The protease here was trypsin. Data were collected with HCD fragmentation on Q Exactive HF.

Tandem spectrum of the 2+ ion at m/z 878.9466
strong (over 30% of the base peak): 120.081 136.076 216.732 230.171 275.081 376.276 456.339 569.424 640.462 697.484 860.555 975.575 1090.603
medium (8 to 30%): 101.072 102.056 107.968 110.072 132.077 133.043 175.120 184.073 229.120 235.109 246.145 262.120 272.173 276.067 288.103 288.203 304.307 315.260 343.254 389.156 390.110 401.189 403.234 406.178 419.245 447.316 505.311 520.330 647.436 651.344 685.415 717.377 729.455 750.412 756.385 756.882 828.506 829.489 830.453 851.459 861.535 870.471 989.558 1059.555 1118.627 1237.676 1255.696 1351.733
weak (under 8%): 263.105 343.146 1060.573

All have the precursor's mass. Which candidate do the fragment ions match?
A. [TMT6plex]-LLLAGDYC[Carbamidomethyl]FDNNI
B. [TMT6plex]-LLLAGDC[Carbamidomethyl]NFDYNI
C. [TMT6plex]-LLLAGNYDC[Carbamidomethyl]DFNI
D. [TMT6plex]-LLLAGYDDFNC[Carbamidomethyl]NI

Choice D, [TMT6plex]-LLLAGYDDFNC[Carbamidomethyl]NI.

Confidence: 99%
Peak assignments: 120.081 imm. F | 1090.603 b8 | 640.462 b4 | 697.484 b5 | 230.171 cleaved tag | 569.424 b3 | 275.081 int(NC[Carbamidomethyl]) | 136.076 imm. Y | 456.339 b2 | 975.575 b7 | 860.555 b6 | 343.254 b1 | 133.043 imm. C(cam) | 1237.676 b9 | 246.145 y2 | 229.120 y2-NH3 | 406.178 y3 | 262.120 int(FN) | 315.260 a1 | 389.156 y3-NH3 | 235.109 int(DF-CO) | 263.105 int(DF)